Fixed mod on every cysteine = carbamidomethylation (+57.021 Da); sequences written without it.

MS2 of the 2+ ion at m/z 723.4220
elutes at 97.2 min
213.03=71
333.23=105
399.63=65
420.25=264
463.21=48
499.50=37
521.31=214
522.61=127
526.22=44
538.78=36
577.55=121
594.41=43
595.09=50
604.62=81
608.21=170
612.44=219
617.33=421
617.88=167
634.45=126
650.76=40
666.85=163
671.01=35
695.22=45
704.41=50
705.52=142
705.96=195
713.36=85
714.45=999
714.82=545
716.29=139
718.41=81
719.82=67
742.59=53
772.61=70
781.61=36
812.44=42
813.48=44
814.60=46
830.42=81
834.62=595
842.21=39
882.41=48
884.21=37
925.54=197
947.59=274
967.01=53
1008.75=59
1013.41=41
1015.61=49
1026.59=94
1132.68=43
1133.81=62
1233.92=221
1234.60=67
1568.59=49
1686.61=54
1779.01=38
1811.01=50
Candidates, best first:
1. IVTGQIEAITSSVK (secure, 99%)
Mods: none | Chemical formula: C63H112N16O22 | Monoisotopic mass: 1444.8137 Da | Share of listed intensity explained: 54% | Cleavages seen: 10 of 13 | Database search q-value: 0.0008 | From protein: Helix-hairpin-helix motif-containing protein (dnm_052490, A0A975BQ88) | Observed mass: 1444.829 Da
Explained peaks: 333.23 y3, 420.25 y4, 499.50 b5, 521.31 y5, 594.41 b6-H2O, 612.44 b6, 617.33 y12²⁺, 634.45 y6, 666.85 y13²⁺, 705.52 y7, 714.45 parent-H2O²⁺, 812.44 b8, 834.62 y8, 925.54 b9, 947.59 y9, 1008.75 b10-H2O, 1026.59 b10, 1132.68 y11

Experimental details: The sample was sourced from Desulfonema magnum str. Montpellier. Sample conditions: material: cells; medium: butyrate; extract: whole-cell lysate, in-solution tryptic digest (shotgun). Protein digestion was performed with trypsin. The instrument was Bruker Daltonics amaZon series. Low-resolution MS/MS; allow 0.5 m/z on fragment masses.